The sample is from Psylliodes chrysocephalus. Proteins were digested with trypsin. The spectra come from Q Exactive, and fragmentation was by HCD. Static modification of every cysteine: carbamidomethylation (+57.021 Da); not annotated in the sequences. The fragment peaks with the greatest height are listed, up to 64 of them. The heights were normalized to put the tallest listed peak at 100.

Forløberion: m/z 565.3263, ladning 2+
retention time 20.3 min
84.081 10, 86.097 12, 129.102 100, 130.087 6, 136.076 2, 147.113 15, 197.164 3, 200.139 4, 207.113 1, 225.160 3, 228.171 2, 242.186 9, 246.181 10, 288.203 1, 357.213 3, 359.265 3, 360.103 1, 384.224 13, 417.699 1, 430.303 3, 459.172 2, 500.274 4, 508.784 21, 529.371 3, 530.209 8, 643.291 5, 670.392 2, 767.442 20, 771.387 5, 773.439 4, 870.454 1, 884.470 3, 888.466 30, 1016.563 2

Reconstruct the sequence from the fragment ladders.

The precursor ion at m/z 565.3263 carries charge 2+, so its neutral mass is 1128.638 Da.

y series | from C-terminus | start H2O + H+ (19.018):
y1 147.113: +128.095 = K
y2 246.181: +99.068 = V
y3 359.265: +113.084 = L/I
y4 430.303: +71.038 = A
y5 529.371: +99.068 = V
y7 773.439: +244.068 = a gap that may be D + E (this step gives no order)
y8 888.466: +115.027 = D
y9 1016.563: +128.097 = K
Spacing between the final y ion and MH+: 113.08 = L/I

Stepping through the b ions from the N-terminus, beginning from a proton (1.007):
b2 242.186: +241.179 = a gap that may be K + L/I (this step gives no order)
b3 357.213: +115.027 = D
b 771.387: +414.174 = residues left unassigned
b 884.470: +113.083 = L/I
Gap between the last b ion and the whole peptide (MH+, less water): 227.16 = a gap that may be K + V (this step gives no order)

Together the steps give LKD[gap 244.068]VALVK, with each open stretch written as its mass. L is written for L/I.

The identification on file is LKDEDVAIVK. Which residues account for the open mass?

244.068: ED, 244.070 by calculation
Its calculated mass is 1128.639 Da, and the precursor gives 1128.638.

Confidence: near certain
Matched peaks:
129.102 y1-H2O
888.466 y8
508.784 y9^2
147.113 y1
86.097 immonium L/I
246.181 y2
84.081 immonium K-NH3
242.186 b2
130.087 y1-NH3
771.387 b7
773.439 y7
500.274 y9-NH3^2
430.303 y4
357.213 b3
225.160 b2-NH3
884.470 b8
529.371 y5
359.265 y3
459.172 int(DEDV)
1016.563 y9
228.171 y2-H2O
870.454 y8-H2O
360.103 int(DED)